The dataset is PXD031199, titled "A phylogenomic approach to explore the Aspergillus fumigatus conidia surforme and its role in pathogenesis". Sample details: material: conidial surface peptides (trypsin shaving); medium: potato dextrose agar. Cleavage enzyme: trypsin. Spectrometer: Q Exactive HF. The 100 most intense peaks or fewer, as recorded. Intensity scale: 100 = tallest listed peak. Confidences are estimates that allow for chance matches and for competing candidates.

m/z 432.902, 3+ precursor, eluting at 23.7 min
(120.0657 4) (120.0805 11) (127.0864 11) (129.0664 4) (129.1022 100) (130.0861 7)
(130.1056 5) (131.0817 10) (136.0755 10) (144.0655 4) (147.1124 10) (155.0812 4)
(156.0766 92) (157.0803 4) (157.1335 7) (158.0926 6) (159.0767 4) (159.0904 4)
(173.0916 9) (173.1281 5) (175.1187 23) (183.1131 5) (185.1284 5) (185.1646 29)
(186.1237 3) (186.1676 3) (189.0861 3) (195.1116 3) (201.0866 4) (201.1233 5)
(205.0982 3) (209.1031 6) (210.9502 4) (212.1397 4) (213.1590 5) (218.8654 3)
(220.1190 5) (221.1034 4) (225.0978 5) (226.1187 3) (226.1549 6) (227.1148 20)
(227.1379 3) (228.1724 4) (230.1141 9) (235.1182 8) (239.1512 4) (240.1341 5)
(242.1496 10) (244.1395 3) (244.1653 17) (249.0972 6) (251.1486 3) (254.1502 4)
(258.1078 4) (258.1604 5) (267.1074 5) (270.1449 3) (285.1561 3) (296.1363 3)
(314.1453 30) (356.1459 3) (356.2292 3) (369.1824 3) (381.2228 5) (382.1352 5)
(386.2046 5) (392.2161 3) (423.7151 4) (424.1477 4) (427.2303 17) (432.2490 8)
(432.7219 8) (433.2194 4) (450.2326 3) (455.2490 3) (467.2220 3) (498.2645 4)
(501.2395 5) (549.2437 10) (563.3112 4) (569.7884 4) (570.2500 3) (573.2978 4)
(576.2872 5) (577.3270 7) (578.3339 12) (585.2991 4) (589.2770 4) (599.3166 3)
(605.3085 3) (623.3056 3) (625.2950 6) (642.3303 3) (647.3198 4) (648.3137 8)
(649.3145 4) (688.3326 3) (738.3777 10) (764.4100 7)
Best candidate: IVKQENSAISAH
Certainty: secure
Next best: none
Modifications: none; Chemical formula: C55H93N17O19; Theoretical neutral mass: 1295.6834 Da; Intensity explained: 29%; Bond coverage: 7 of 11; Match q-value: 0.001; Neutral mass: 1295.684 Da; Peptide ends: one end was not made by the enzyme
Explained peaks: y1 = 156.0766, y2 = 227.1148, y3 = 314.1453, y4 = 427.2303, y5 = 498.2645, y6 = 585.2991, b2 = 213.1590, y2-H2O = 209.1031, y3-H2O = 296.1363, b4-H2O++ = 226.1549, a2 = 185.1646, int VKQ = 356.2292, int KQE = 386.2046, y1 isotope = 157.0803, a2 isotope = 186.1676